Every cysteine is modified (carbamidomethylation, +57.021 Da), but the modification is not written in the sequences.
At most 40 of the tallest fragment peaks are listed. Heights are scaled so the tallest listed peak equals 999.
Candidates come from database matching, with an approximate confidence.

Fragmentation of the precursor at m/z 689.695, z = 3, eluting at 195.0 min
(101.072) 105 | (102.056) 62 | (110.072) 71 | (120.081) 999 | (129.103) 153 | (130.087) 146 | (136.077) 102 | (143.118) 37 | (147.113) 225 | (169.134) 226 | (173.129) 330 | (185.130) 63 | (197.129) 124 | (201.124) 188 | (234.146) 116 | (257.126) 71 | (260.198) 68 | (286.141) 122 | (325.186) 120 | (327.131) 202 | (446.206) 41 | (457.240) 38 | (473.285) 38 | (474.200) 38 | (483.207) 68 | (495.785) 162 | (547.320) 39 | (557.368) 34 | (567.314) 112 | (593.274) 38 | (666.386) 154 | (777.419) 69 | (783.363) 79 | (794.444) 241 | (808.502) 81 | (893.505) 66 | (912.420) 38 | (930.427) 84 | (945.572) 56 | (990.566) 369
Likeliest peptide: SIAGQPNDFFPVQVSFVSK, probability 99%
Mods: none; Monoisotopic mass: 2066.0473 Da; Share of listed intensity explained: 84%; Bonds covered: 11 of 18; Taxon: Homo sapiens; Order taken from the database: S1-I2, A3-Q5, P6-D8, S15-V17
Interpreted peaks: imm(Q) = 101.072; imm(F) = 120.081; y1-18 = 129.103; y1-17 = 130.087; y1 = 147.113; internal PV-28 = 169.134; a2 = 173.129; internal IA = 185.130; internal PV = 197.129; b2 = 201.124; y2 = 234.146; internal AGQ = 257.126; y6-17^2+ = 325.186; internal PND = 327.131; b5 = 457.240; internal PNDF = 474.200; y9^2+ = 495.785; y5 = 567.314; y6 = 666.386; y7-17 = 777.419; b8 = 783.363; y7 = 794.444; y8 = 893.505; b9-18 = 912.420; b9 = 930.427; y9 = 990.566

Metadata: Biological source: Homo sapiens. The sample: method: Q Exactive, LC-MS/MS. Dissociation method: HCD.